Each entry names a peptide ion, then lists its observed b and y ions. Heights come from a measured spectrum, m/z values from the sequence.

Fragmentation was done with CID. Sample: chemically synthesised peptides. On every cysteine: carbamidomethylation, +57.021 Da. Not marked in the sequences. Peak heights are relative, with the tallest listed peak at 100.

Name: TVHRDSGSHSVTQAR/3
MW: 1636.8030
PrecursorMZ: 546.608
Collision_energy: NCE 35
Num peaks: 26
175.119 1 y(1)
201.123 4 b(2)
246.156 5 y(2)
331.185 6 y(6)^2
348.675 2 b(6)^2
399.714 10 y(7)^2
420.702 2 b(8)^2
443.230 7 y(8)^2
489.231 21 b(9)^2
494.283 6 b(4)
515.257 100 y(10)^2
532.747 29 b(10)^2
572.771 15 y(11)^2
574.331 37 y(5)
609.310 49 b(5)
632.805 3 b(12)^2
650.821 3 y(12)^2
661.363 53 y(6)
696.342 4 b(6)
696.834 4 b(13)^2
719.351 27 y(13)^2
753.364 3 b(7)
768.885 2 y(14)^2
798.422 2 y(7)
840.396 6 b(8)
1029.507 1 y(10)

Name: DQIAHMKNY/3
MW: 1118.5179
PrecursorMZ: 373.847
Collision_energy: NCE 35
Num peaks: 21
182.081 15 y(1)
244.093 25 b(2)
278.133 1 y(4)^2
283.140 4 b(5)^2
296.124 1 y(2)
346.663 7 y(5)^2
348.660 81 b(6)^2
357.177 4 b(3)
382.181 36 y(6)^2
412.708 1 b(7)^2
424.219 1 y(3)
428.214 1 b(4)
438.723 100 y(7)^2
469.729 5 b(8)^2
502.753 3 y(8)^2
555.260 4 y(4)
565.273 22 b(5)
692.318 1 y(5)
696.313 1 b(6)
763.356 1 y(6)
824.408 1 b(7)

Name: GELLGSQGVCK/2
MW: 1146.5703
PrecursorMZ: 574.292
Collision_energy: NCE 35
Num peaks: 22
187.071 4 b(2)
296.150 1 y(5)^2
300.155 31 b(3)
307.143 15 y(2)
368.176 4 y(7)^2
406.212 3 y(3)
413.239 26 b(4)
424.718 5 y(8)^2
463.233 15 y(4)
470.261 6 b(5)
481.260 33 y(9)^2
545.782 1 y(10)^2
557.293 7 b(6)
591.292 7 y(5)
678.324 16 y(6)
685.352 8 b(7)
735.345 100 y(7)
742.373 2 b(8)
841.441 13 b(9)
848.429 30 y(8)
961.514 5 y(9)
1001.472 10 b(10)

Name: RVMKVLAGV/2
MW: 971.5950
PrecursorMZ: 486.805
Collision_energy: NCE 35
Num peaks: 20
175.108 20 y(2)
246.145 29 y(3)
256.177 11 b(2)
258.160 3 b(4)^2
293.700 10 y(6)^2
359.220 31 y(7)^2
359.229 31 y(4)
364.236 24 b(6)^2
387.217 66 b(3)
399.755 71 b(7)^2
428.265 64 b(8)^2
458.297 50 y(5)
515.312 44 b(4)
586.392 54 y(6)
614.381 81 b(5)
717.433 4 y(7)
727.465 100 b(6)
798.502 24 b(7)
816.501 11 y(8)
855.523 7 b(8)

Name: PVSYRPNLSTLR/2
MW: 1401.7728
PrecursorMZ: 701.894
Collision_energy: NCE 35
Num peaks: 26
197.128 1 b(2)
284.160 8 b(3)
288.203 3 y(2)
352.208 1 y(6)^2
389.251 3 y(3)
447.224 2 b(4)
464.256 5 b(8)^2
476.283 7 y(4)
478.785 4 y(8)^2
507.772 3 b(9)^2
558.296 6 b(10)^2
560.317 9 y(9)^2
589.367 6 y(5)
603.325 42 b(5)
614.838 3 b(11)^2
653.367 6 y(11)^2
703.410 1 y(6)
800.462 100 y(7)
814.421 5 b(7)
927.505 10 b(8)
956.564 1 y(8)
1014.537 8 b(9)
1115.584 10 b(10)
1119.627 1 y(9)
1206.659 1 y(10)
1228.668 33 b(11)

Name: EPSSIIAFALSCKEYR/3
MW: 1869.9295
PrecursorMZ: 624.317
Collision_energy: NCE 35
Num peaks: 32
175.119 1 y(1)
227.103 1 b(2)
234.116 1 y(3)^2
298.164 1 y(4)^2
314.135 1 b(3)
338.182 3 y(2)
378.179 1 y(5)^2
401.167 1 b(4)
421.695 10 y(6)^2
467.225 1 y(3)
478.237 20 y(7)^2
513.755 10 y(8)^2
514.251 10 b(5)
587.290 12 y(9)^2
595.320 1 y(4)
627.335 1 b(6)
679.350 100 y(11)^2
698.372 1 b(7)
702.863 1 b(13)^2
735.892 28 y(12)^2
755.350 1 y(5)
767.385 1 b(14)^2
779.408 8 y(13)^2
822.924 24 y(14)^2
842.383 3 y(6)
845.440 1 b(8)
871.451 1 y(15)^2
916.477 1 b(9)
955.467 1 y(7)
1026.504 1 y(8)
1029.562 1 b(10)
1116.594 1 b(11)

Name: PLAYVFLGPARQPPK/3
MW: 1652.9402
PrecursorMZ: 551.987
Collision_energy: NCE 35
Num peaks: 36
171.113 1 y(3)^2
211.144 7 b(2)
235.142 1 y(4)^2
244.166 1 y(2)
282.181 5 b(3)
313.193 1 y(5)^2
341.218 3 y(3)
348.711 1 y(6)^2
397.238 2 y(7)^2
425.748 4 y(8)^2
445.245 2 b(4)
469.277 1 y(4)
482.290 2 y(9)^2
544.313 2 b(5)
555.825 1 y(10)^2
593.343 1 b(11)^2
605.359 11 y(11)^2
625.378 1 y(5)
686.890 21 y(12)^2
691.381 2 b(6)
696.415 1 y(6)
705.898 2 b(13)^2
722.409 100 y(13)^2
754.425 1 b(14)^2
778.951 21 y(14)^2
793.468 2 y(7)
804.465 1 b(7)
850.489 3 y(8)
861.487 1 b(8)
958.540 1 b(9)
963.573 1 y(9)
1029.577 1 b(10)
1110.642 1 y(10)
1185.678 1 b(11)
1209.710 1 y(11)
1313.736 1 b(12)

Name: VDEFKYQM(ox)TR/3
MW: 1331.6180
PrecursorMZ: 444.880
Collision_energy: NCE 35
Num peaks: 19
175.119 1 y(1)
212.105 1 y(3)^2
215.103 14 b(2)
276.134 1 y(4)^2
276.167 1 y(2)
344.145 3 b(3)
357.666 1 y(5)^2
391.690 1 b(6)^2
421.713 8 y(6)^2
423.202 4 y(3)
455.719 1 b(7)^2
491.214 1 b(4)
495.247 23 y(7)^2
559.769 100 y(8)^2
617.282 68 y(9)^2
619.309 1 b(5)
714.324 1 y(5)
782.372 1 b(6)
842.419 1 y(6)

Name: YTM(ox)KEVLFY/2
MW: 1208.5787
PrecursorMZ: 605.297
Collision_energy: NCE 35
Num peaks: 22
182.081 13 y(1)
265.118 5 b(2)
329.150 65 y(2)
335.149 1 b(5)^2
384.683 1 b(6)^2
399.723 1 y(6)^2
412.154 3 b(3)
441.225 7 b(7)^2
442.234 12 y(3)
473.241 1 y(7)^2
514.760 90 b(8)^2
523.765 8 y(8)^2
540.249 5 b(4)
541.302 4 y(4)
669.291 5 b(5)
670.345 3 y(5)
768.360 30 b(6)
798.440 7 y(6)
881.444 100 b(7)
945.475 17 y(7)
1028.512 54 b(8)
1046.523 2 y(8)

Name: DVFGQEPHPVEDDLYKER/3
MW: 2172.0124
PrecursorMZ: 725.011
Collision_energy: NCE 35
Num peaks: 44
215.103 5 b(2)
298.164 1 y(4)^2
304.162 1 y(2)
354.706 3 y(5)^2
362.171 6 b(3)
412.219 6 y(6)^2
419.193 4 b(4)
432.257 2 y(3)
469.733 3 y(7)^2
504.233 1 b(9)^2
534.254 2 y(8)^2
547.251 5 b(5)
553.767 1 b(10)^2
583.788 1 y(9)^2
595.320 4 y(4)
618.288 1 b(11)^2
632.314 12 y(10)^2
676.294 14 b(6)
700.844 14 y(11)^2
708.404 7 y(5)
733.315 1 b(13)^2
749.370 100 y(12)^2
789.857 2 b(14)^2
813.892 21 y(13)^2
823.431 4 y(6)
871.389 1 b(15)^2
877.921 22 y(14)^2
910.405 4 b(8)
935.436 1 b(16)^2
938.458 2 y(7)
999.958 2 b(17)^2
1007.458 1 b(9)
1029.500 1 y(17)^2
1067.500 1 y(8)
1106.526 1 b(10)
1166.569 1 y(9)
1235.569 1 b(11)
1263.622 7 y(10)
1350.596 1 b(12)
1400.680 1 y(11)
1465.623 1 b(13)
1497.733 1 y(12)
1578.707 1 b(14)
1741.770 1 b(15)